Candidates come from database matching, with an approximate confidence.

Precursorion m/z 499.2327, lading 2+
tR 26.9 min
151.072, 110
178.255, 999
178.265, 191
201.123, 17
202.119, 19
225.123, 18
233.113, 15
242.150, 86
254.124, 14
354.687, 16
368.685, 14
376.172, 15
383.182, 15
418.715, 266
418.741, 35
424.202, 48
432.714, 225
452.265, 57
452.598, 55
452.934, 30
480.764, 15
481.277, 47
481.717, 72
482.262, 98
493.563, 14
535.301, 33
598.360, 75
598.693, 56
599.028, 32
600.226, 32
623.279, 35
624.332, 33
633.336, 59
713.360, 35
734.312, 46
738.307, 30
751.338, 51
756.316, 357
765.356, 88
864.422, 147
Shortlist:
1) LQGVHDDVD, 99%
Modified residues: none; Elemental formula: C41H64N12O17; Theoretical neutral mass: 996.4512 Da; Error: -0.4 ppm; Protein: Costars family protein ABRACL (ABRACL, Q9P1F3); Residues: 67-75; Protein's organism: Homo sapiens; Neutral mass: 996.451 Da
Peak assignments:
mz,ion
756.316,y7
432.714,b8++
864.422,b8
765.356,b7
242.150,b2
424.202,b8-NH3++
535.301,b5
600.226,y5
738.307,y7-H2O
225.123,b2-NH3
233.113,y2
383.182,b7++

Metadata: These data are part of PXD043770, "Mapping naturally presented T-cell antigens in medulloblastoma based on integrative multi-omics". Sampled organism(s): Homo sapiens. Sample details: material: brain tumor tissue; clinical group: medulloblastoma; extract: HLA class I immunoprecipitation (W6/32). Keep in mind that nobody digested this sample with a protease before measuring it. Fragment spectra were generated by CID and measured on Orbitrap Fusion Lumos.